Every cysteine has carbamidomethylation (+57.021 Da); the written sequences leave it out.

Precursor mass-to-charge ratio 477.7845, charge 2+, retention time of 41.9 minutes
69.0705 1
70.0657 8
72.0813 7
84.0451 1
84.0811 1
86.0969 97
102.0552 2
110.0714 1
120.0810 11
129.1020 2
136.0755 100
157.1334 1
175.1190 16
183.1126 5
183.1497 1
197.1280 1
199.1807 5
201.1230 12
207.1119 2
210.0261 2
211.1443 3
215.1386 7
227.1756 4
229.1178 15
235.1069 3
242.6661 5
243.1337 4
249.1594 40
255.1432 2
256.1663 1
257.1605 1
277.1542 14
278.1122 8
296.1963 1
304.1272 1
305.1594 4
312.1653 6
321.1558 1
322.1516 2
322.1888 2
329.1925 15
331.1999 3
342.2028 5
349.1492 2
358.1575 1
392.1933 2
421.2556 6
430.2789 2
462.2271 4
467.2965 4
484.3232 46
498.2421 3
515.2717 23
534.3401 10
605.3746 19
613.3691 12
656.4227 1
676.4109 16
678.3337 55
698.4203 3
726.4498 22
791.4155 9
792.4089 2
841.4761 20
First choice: IDLEPIVR (99%)
PTMs: none | Calculated mass: 953.5546 Da | Mass error: -0.1 ppm | Explained intensity: 40% | Backbone bonds with an ion: 5 of 7 | Protein's organism: Amycolatopsis mediterranei | Order not fixed by the main ion series: P5-V7
Peak identities:
ion	m/z
Imm-P	70.0657
Imm-V	72.0813
Imm-E-H2O	84.0451
Imm-L/I	86.0969
Imm-E	102.0552
y1	175.1190
a2	201.1230
b2	229.1178
y4 2+	242.6661
y2-NH3	257.1605
b3	342.2028
internal-DLE	358.1575
y4-NH3	467.2965
y4	484.3232
y5	613.3691
y6	726.4498
y7	841.4761
Apparently also in the isolation window: GGYAAIVFR [z=2] - b3 278.1122, y2 322.1888, b4 349.1492, y3 421.2556, y4 534.3401, y5 605.3746, y6 676.4109

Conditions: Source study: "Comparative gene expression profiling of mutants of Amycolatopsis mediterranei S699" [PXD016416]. Material from Amycolatopsis mediterranei S699 was analysed. Enzyme: trypsin. Measured on Q Exactive.